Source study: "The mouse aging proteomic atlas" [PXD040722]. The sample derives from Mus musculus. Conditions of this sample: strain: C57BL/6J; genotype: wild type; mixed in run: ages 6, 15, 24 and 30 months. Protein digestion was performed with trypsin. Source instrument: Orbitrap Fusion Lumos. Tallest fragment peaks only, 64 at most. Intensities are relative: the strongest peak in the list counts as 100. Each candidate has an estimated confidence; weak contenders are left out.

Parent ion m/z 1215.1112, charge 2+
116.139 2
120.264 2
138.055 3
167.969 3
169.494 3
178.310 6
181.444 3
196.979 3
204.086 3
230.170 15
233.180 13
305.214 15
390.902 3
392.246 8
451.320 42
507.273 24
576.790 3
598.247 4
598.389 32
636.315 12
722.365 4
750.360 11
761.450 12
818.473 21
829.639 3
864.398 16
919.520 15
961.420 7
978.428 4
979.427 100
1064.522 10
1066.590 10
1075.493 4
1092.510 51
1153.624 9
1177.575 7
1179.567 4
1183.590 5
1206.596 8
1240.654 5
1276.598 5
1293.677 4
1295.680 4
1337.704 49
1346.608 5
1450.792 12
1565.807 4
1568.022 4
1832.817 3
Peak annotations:
  305.21 intact tag
  392.25 b1
  451.32 y1
  507.27 b2
  598.39 y2
  636.32 b3
  722.37 a4
  750.36 b4
  761.45 y3
  818.47 y4
  864.40 b5
  919.52 y5
  961.42 b6-H2O
  979.43 b6
  1064.52 a7
  1066.59 y6
  1075.49 b7-NH3
  1092.51 b7
  1153.62 y7
  1206.60 p-NH3^2
  1240.65 y8
  1276.60 b9
  1337.70 y9
  1346.61 b10-NH3
  1450.79 y10
  1565.81 y11
Peptide call: (tmtpro)-SDENNDLPSSFTGYFK(tmtpro) (secure, 99%)
Modifications: a TMTpro tag on the N-terminus and a TMTpro tag on K16
Matched intensity: 82%
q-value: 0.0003
Source protein: Interferon-inducible GTPase 1 (Iigp1, Q9QZ85)
Position in protein: 10-25
Organism: Mus musculus